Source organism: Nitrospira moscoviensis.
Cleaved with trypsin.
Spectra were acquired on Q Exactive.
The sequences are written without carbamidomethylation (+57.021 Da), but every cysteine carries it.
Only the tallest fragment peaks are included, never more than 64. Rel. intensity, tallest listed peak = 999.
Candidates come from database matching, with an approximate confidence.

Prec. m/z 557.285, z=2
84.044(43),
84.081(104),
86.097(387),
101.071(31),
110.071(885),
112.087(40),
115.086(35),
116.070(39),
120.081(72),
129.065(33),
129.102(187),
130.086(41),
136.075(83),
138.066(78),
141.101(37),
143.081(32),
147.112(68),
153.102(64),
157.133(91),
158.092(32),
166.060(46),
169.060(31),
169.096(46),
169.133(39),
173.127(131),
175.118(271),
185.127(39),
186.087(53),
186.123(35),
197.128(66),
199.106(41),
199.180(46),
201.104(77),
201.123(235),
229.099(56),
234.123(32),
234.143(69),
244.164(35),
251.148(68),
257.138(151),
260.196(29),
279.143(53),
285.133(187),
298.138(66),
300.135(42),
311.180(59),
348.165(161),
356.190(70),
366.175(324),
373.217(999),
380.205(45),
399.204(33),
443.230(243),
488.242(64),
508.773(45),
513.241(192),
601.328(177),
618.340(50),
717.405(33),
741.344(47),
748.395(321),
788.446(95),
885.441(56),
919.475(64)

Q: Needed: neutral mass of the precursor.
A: Result 1112.555 Da; calc: (m/z − 1.00728) × 2.

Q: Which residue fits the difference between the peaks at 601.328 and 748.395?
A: Observed difference: 147.067. Matching residue: phenylalanine (F). Residue mass: 147.068.

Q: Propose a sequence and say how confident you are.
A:
* DIHFLDPTR	99%

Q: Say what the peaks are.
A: 175.12 is y(1), 373.22 is y(3), 488.24 is y(4), 601.33 is y(5), 748.40 is y(6), 443.23 is y(7)^2, 366.18 is b(3), 513.24 is b(4), 158.09 is y(1)-NH3, 356.19 is y(3)-NH3, 348.17 is b(3)-H2O, 201.12 is a(2), 199.11 is internal PT, 251.15 is internal IH, 257.14 is internal HF-CO, 285.13 is internal HF, 86.10 is L/I immonium, 110.07 is H immonium, 112.09 is R-NH3 immonium, 120.08 is F immonium

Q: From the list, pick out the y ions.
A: y1, y3, y4, y5, y6 and y7.

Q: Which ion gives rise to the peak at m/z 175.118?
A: Identity of m/z 175.118: y(1) - the last residue (R), charge 1+.

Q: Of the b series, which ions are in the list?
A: b3 and b4.